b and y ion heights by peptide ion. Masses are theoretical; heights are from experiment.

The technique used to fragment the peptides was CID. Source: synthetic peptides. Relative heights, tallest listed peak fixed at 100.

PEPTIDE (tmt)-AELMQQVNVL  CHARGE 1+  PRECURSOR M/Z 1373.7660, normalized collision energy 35
1242.671 ... 100 b9+
1029.560 ... 44 b7+
1143.603 ... 37 b8+
930.492 ... 36 b6+
802.433 ... 18 b5+
674.374 ... 11 b4+
430.250 ... 4 b2+
543.334 ... 4 b3+

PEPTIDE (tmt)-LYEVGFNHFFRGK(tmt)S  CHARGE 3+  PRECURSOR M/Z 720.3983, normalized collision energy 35
908.970 ... 100 y13++
762.917 ... 66 y11++
684.872 ... 48 y9++
635.360 ... 38 b3+
554.317 ... 34 y7++
668.848 ... 31 b9++
676.430 ... 31 y4+
827.439 ... 30 y12++
1052.561 ... 22 b7+
343.254 ... 20 b1+
595.314 ... 20 b8++
520.329 ... 17 y3+
611.338 ... 16 y8++
791.450 ... 14 b5+
506.318 ... 12 b2+
734.429 ... 11 b4+
820.433 ... 11 b11++
938.518 ... 11 b6+
970.567 ... 11 y6+
713.383 ... 8 y10++
823.499 ... 6 y5+
463.308 ... 5 y2+
485.787 ... 5 y6++
742.382 ... 5 b10++
848.943 ... 5 b12++
1107.626 ... 5 y7+
412.253 ... 3 y5++
1189.620 ... 3 b8+
1221.669 ... 3 y8+
1368.737 ... 2 y9+
1425.759 ... 2 y10+

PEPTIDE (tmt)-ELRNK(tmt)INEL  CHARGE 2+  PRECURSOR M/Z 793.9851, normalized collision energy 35
614.882 ... 100 y8++
728.438 ... 95 b8++
663.917 ... 25 b7++
606.895 ... 16 b6++
959.572 ... 10 y6+
550.353 ... 9 b5++
558.340 ... 9 y7++
1228.757 ... 7 y8+
359.213 ... 5 b1+
628.398 ... 5 b3+
845.529 ... 5 y5+
742.441 ... 3 b4+
472.297 ... 2 b2+
1115.673 ... 2 y7+
1212.783 ... 2 b6+
1099.699 ... 1 b5+

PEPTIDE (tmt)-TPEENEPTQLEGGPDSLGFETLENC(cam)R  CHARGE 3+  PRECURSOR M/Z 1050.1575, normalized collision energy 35
1125.499 ... 100 y9+
929.441 ... 93 b6+
1497.727 ... 60 b11+
826.373 ... 45 y15++
578.235 ... 41 y4+
1255.600 ... 41 b9+
1127.542 ... 39 b8+
792.367 ... 37 y6+
1110.516 ... 37 y20++
1368.684 ... 37 b10+
921.409 ... 36 y7+
769.351 ... 31 y13++
947.436 ... 31 y17++
797.862 ... 27 y14++
890.894 ... 26 y16++
691.319 ... 24 y5+
449.193 ... 22 y3+
1611.770 ... 22 b13+
1068.478 ... 20 y8+
1554.749 ... 20 b12+
1238.583 ... 18 y10+
800.399 ... 16 b5+
686.356 ... 15 b4+
1651.738 ... 14 y15+
1011.465 ... 11 y18++
1325.615 ... 11 y11+
1537.695 ... 11 y13+
331.218 ... 8 b1+
557.313 ... 7 b3+
335.150 ... 6 y2+
1232.058 ... 6 y22++
619.795 ... 5 y10++
1296.580 ... 5 y23++
1026.494 ... 3 b7+
1409.627 ... 3 y25++
1594.717 ... 3 y14+
1780.781 ... 3 y16+
534.743 ... 2 y8++
720.825 ... 2 y12++
1361.101 ... 2 y24++
1440.642 ... 2 y12+
1823.850 ... 2 b15+
396.687 ... 1 y6++

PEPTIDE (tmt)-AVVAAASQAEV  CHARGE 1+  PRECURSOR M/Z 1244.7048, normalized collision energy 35
1127.626 ... 100 b10+
998.583 ... 71 b9+
712.456 ... 54 b6+
641.418 ... 41 b5+
927.546 ... 41 b8+
570.381 ... 33 b4+
799.488 ... 26 b7+
499.344 ... 20 b3+
400.276 ... 10 b2+

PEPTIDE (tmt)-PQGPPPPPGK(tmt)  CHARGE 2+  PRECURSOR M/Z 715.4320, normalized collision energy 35
512.303 ... 100 b3+
724.456 ... 75 y5+
627.403 ... 65 y4+
821.508 ... 56 y6+
455.282 ... 51 b2+
918.561 ... 47 y7+
706.409 ... 46 b5+
609.356 ... 33 b4+
975.582 ... 33 y8+
530.350 ... 32 y3+
376.276 ... 13 y1+
803.461 ... 8 b6+
1054.588 ... 8 b9+
433.297 ... 7 y2+
362.731 ... 5 y5++
459.784 ... 5 y7++
900.514 ... 5 b7+
411.258 ... 3 y6++
488.295 ... 2 y8++
1103.641 ... 2 y9+
327.223 ... 1 b1+
552.324 ... 1 y9++

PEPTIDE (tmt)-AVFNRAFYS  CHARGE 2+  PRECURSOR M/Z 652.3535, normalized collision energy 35
643.320 ... 100 y5+
599.832 ... 66 b8++
518.300 ... 51 b7++
409.248 ... 34 b5++
1003.500 ... 24 y8+
400.276 ... 22 b2+
904.431 ... 21 y7+
301.207 ... 20 b1+
444.766 ... 14 b6++
547.344 ... 11 b3+
269.113 ... 7 y2+
661.387 ... 7 b4+
757.363 ... 7 y6+
1035.594 ... 7 b7+
379.185 ... 3 y6++
487.219 ... 3 y4+
416.182 ... 2 y3+
817.488 ... 2 b5+
888.525 ... 2 b6+

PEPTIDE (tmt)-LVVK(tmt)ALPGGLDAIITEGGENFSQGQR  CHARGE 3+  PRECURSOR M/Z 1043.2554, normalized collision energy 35
1022.465 ... 100 y9+
1025.140 ... 56 b16++
853.553 ... 55 b13++
797.011 ... 42 b12++
761.492 ... 36 b11++
910.095 ... 33 b14++
1079.486 ... 32 y10+
1309.577 ... 31 y12+
541.889 ... 29 b6++
1422.661 ... 23 y13+
1082.770 ... 21 b6+
960.619 ... 18 b15++
1023.498 ... 18 y20++
1208.529 ... 17 y11+
1384.784 ... 13 b23++
836.401 ... 9 y7+
969.686 ... 9 b5+
1606.782 ... 9 y15+
1082.161 ... 8 b18++
1477.324 ... 8 b25++
485.347 ... 6 b5++
703.979 ... 6 b10++
965.444 ... 6 y8+
1146.683 ... 6 b19++
1203.704 ... 6 b20++
1320.754 ... 6 b22++
1535.745 ... 6 y14+
575.290 ... 5 y5+
647.437 ... 5 b9++
917.950 ... 5 y17++
946.461 ... 5 y18++
974.972 ... 5 y19++
1053.651 ... 5 b17++
1277.238 ... 5 b21++
1293.866 ... 5 b9+
449.828 ... 4 b4++
722.358 ... 4 y6+
1236.844 ... 4 b8+
1393.256 ... 4 y25++
1706.098 ... 4 b13+
343.254 ... 3 b1+
360.199 ... 3 y3+
442.323 ... 3 b2+
488.258 ... 3 y4+
618.926 ... 3 b8++
655.292 ... 3 y12++
1343.722 ... 3 y24++
1413.294 ... 3 b24++
1593.014 ... 3 b12+
1721.809 ... 3 y16+
511.736 ... 1 y9++
540.247 ... 1 y10++
803.895 ... 1 y15++
898.649 ... 1 b4+
1179.823 ... 1 b7+
1406.950 ... 1 b10+
1819.182 ... 1 b14+
1834.893 ... 1 y17+

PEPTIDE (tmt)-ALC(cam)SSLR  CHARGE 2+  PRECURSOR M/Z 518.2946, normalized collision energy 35
748.386 ... 100 b5+
861.470 ... 93 b6+
175.119 ... 73 y1+
735.382 ... 64 y6+
414.291 ... 51 b2+
574.322 ... 42 b3+
622.298 ... 36 y5+
661.354 ... 36 b4+
288.203 ... 19 y2+
462.267 ... 15 y4+
231.637 ... 13 y4++
375.235 ... 8 y3+
311.652 ... 4 y5++
368.195 ... 3 y6++

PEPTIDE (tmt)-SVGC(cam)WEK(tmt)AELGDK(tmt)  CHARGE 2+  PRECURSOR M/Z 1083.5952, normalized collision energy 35
895.961 ... 100 b12++
1790.915 ... 71 b12+
376.276 ... 54 y1+
1218.746 ... 29 y7+
948.445 ... 28 b6+
1505.782 ... 25 b9+
661.408 ... 23 y4+
1305.703 ... 23 b7+
925.498 ... 20 y12++
861.488 ... 19 y6+
1618.866 ... 15 b10+
1376.740 ... 14 b8+
548.324 ... 13 y3+
753.395 ... 12 b9++
790.451 ... 12 y5+
875.964 ... 11 y11++
1750.920 ... 11 y11+
819.402 ... 9 b5+
1347.788 ... 9 y8+
609.877 ... 8 y7++
633.323 ... 8 b4+
847.453 ... 8 y10++
809.937 ... 7 b10++
688.873 ... 6 b8++
838.448 ... 6 b11++
1533.868 ... 6 y9+
416.271 ... 5 b2+
473.292 ... 5 b3+
653.355 ... 4 b7++
1675.888 ... 4 b11+
1693.898 ... 4 y10+
1849.988 ... 4 y12+
491.303 ... 3 y2+
674.398 ... 3 y8++
767.438 ... 3 y9++
317.202 ... 2 b1+

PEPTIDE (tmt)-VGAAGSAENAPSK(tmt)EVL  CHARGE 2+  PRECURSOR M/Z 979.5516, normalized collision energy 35
864.470 ... 100 b14++
914.004 ... 80 b15++
901.556 ... 56 y6+
1057.548 ... 33 b10+
872.468 ... 26 b8+
743.425 ... 22 b7+
1086.636 ... 17 y8+
1430.769 ... 14 y12+
672.388 ... 13 b6+
799.949 ... 13 b13++
986.510 ... 13 b9+
1629.865 ... 13 y15+
457.297 ... 11 b3+
528.334 ... 10 b4+
1215.678 ... 9 y9+
585.356 ... 8 b5+
1286.715 ... 8 y10+
386.260 ... 7 b2+
717.471 ... 7 y4+
329.239 ... 6 b1+
804.503 ... 6 y5+
1501.806 ... 6 y13+
715.888 ... 5 y12++
1373.747 ... 5 y11+
643.861 ... 4 y10++
1572.843 ... 4 y14+
786.925 ... 3 y14++
972.593 ... 3 y7+
687.377 ... 2 y11++
751.407 ... 2 y13++
815.436 ... 2 y15++
1154.600 ... 2 b11+
1241.632 ... 1 b12+
1598.890 ... 1 b13+
1727.933 ... 1 b14+

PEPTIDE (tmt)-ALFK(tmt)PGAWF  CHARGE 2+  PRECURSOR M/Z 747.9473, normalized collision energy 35
665.408 ... 100 b8++
572.368 ... 86 b7++
918.618 ... 47 b4+
459.812 ... 32 b4++
577.277 ... 32 y5+
414.291 ... 20 b2+
536.850 ... 20 b6++
1081.603 ... 20 y7+
561.360 ... 19 b3+
934.535 ... 18 y6+
301.207 ... 16 b1+
1194.687 ... 14 y8+
508.339 ... 4 b5++
1143.729 ... 4 b7+
352.166 ... 3 y2+
597.847 ... 2 y8++

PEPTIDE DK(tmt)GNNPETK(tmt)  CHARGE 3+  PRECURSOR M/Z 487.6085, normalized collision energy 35
352.213 ... 100 y4++
477.323 ... 39 y2+
758.399 ... 36 b5+
379.703 ... 33 b5++
466.256 ... 28 y6++
703.419 ... 26 y4+
473.292 ... 23 b2+
376.276 ... 21 y1+
409.234 ... 20 y5++
644.357 ... 13 b4+
543.275 ... 11 b8++
428.230 ... 10 b6++
606.366 ... 9 y3+
530.314 ... 3 b3+
817.462 ... 3 y5+
303.687 ... 2 y3++
322.682 ... 2 b4++
673.396 ... 1 y8++

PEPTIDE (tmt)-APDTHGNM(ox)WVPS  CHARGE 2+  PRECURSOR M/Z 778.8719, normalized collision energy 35
677.824 ... 100 b10++
628.290 ... 30 b9++
614.335 ... 10 b4+
513.287 ... 7 b3+
535.250 ... 5 b8++
751.394 ... 3 b5+
1044.457 ... 3 y9+
1354.641 ... 3 b10+
726.351 ... 2 b11++
749.329 ... 2 y6+
301.207 ... 1 b1+